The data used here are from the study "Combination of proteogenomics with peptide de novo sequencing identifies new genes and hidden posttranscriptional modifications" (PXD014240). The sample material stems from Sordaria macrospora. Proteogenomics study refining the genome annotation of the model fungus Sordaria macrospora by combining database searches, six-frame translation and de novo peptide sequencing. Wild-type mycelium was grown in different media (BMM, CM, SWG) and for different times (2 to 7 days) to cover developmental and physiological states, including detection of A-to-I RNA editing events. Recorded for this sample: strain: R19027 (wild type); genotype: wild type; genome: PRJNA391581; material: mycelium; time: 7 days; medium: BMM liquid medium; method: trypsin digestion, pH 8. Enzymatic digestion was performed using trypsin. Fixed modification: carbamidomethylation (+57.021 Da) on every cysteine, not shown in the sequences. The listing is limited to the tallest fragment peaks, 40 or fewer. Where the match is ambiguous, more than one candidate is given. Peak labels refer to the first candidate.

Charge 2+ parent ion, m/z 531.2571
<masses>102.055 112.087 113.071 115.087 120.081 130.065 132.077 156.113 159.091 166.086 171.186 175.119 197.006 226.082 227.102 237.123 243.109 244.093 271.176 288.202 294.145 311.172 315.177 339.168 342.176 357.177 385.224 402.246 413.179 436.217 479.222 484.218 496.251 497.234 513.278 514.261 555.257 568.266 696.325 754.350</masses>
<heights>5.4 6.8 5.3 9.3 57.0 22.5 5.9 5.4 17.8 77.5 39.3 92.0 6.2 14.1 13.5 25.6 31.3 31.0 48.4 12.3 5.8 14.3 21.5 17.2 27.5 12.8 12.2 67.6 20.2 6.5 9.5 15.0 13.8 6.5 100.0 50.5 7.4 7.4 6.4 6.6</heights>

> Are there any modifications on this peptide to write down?
No, none.

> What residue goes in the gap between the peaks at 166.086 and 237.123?
Observed difference: 71.037. Matching residue: alanine (A). Residue mass: 71.037.

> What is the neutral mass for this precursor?
Result 1060.500 Da; calc: (m/z − 1.00728) × 2.

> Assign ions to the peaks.
| m/z | ion |
|---|---|
| 166.09 | y1 +F |
| 237.12 | y2 +A |
| 243.11 | b2 +NQ |
| 342.18 | b3 +V |
| 568.27 | b5 +PE |
| 754.35 | b6 +W |
| 226.08 | b2-NH3 |
| 413.18 | int(PEW) |
| 484.22 | int(PEWA) |
| 555.26 | int(PEWAA) |
| 102.06 | immonium E |
| 120.08 | immonium F |
| 159.09 | immonium W |

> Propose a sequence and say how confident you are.
NQVPEWAAF (99%)

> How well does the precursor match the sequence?
Error in ppm: +1.7 (calculated m/z 531.2562).

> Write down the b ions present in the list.
b2, b3, b5 and b6.

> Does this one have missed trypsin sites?
No missed sites.

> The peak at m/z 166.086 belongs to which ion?
You are looking at y1 at m/z 166.086, which corresponds to the last residue (F), charge 1+.